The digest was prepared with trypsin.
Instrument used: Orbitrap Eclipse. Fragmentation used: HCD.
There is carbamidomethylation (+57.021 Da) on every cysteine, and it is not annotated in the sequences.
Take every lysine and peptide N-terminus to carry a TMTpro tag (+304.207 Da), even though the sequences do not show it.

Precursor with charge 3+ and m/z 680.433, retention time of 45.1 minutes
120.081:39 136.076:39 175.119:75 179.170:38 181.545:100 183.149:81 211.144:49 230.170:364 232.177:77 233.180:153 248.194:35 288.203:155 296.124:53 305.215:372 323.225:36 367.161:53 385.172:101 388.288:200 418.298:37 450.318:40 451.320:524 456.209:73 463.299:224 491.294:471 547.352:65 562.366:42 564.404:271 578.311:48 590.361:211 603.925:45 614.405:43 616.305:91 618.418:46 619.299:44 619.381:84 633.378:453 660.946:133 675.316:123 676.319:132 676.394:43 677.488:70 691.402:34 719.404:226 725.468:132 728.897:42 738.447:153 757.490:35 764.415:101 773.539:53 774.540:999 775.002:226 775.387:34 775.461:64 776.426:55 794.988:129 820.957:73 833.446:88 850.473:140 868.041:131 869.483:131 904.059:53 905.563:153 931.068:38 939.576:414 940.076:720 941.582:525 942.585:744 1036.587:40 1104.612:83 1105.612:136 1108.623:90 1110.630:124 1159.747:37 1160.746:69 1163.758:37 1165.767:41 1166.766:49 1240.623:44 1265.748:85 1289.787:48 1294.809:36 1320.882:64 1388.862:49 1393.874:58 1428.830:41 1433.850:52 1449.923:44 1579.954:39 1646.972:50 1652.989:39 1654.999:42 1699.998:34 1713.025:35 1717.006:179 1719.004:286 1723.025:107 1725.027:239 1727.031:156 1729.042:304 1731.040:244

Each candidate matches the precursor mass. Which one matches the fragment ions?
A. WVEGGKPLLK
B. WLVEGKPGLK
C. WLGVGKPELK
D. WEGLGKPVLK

A fits best.

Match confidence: 99%
Matched peaks: [(451.320, "y1"), (564.404, "y2"), (677.488, "y3"), (774.540, "y4"), (603.925, "y5 2+"), (1320.882, "y7"), (660.946, "y7 2+"), (1449.923, "y8"), (725.468, "y8 2+"), (775.002, "y9 2+"), (491.294, "b1"), (590.361, "b2"), (719.404, "b3"), (776.426, "b4"), (833.446, "b5"), (1265.748, "b6"), (633.378, "b6 2+"), (738.447, "b8 2+"), (794.988, "b9 2+"), (463.299, "a1"), (562.366, "a2"), (547.352, "GGK internal"), (676.394, "EGGK internal"), (305.215, "whole tag")]